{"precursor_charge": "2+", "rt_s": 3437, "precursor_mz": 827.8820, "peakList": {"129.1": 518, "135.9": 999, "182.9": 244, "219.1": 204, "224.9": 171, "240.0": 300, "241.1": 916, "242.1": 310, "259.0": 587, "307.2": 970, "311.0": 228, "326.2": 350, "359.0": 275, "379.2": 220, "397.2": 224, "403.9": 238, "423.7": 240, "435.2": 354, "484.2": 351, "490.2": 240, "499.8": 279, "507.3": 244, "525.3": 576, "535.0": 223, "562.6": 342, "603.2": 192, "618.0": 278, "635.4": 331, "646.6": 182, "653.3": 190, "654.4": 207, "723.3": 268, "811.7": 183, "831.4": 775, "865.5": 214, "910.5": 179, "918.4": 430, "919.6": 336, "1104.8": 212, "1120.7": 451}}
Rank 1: NGSYIAMSPVEAQKC(cam)
P(correct): 0.99
Mods: carbamidomethylation on C15
Mass error: +0.2 ppm
Cleavages seen: 7 of 14
Protein match: Lysosome membrane protein 2a (scarb2a, Q8JGR8)
Observed mass: 1653.749 Da
Order not shown by the fragments: N1-I5, P9-V10, E11-A12, K14-C15
Interpreted peaks: 135.9 imm. Y, 241.1 b(3)-H2O, 307.2 y(2), 435.2 y(3), 507.3 a(5), 525.3 y(9)^2, 635.4 y(5), 831.4 y(7), 918.4 y(8), 1120.7 y(10)

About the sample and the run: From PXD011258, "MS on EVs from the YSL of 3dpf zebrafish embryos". The specimen is from Danio rerio. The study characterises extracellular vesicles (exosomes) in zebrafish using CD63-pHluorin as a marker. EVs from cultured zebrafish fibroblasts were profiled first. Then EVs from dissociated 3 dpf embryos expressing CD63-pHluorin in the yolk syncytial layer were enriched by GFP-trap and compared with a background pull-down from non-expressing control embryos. The peptides come from proteins digested with trypsin. Acquisition: HCD on LTQ Orbitrap. MS2 resolution: low (0.5 m/z tolerance).